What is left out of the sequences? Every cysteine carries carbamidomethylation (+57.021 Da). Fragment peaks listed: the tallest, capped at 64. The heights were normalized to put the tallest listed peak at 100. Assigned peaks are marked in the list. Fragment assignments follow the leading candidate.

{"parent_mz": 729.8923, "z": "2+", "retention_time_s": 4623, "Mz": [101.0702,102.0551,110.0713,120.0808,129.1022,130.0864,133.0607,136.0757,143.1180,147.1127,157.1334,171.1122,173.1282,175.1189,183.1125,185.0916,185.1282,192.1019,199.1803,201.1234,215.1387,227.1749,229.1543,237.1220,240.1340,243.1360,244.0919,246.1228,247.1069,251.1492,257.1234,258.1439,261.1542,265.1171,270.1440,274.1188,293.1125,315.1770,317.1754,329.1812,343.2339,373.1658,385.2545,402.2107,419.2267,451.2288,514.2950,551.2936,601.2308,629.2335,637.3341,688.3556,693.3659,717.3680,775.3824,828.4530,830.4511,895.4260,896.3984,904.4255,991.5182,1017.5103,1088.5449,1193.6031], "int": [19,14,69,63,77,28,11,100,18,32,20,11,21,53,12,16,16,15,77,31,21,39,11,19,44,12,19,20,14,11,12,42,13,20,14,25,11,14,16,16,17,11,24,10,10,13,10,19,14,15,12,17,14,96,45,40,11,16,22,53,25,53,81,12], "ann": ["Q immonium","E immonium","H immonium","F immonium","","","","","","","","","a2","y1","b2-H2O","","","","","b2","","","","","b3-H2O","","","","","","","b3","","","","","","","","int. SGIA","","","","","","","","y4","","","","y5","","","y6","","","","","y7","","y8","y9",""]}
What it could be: {"LSGIALESHFQTR": "fairly confident"}
Modified residues: none
Bonds covered: 9 of 12
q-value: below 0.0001
Species: Schistosoma mansoni
Observed mass: 1457.770 Da

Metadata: The biological source of the sample is Schistosoma mansoni. Sample details: material: male posterior third (back end); time: adult, 45 days after mouse infection; sex: male. Digest: trypsin.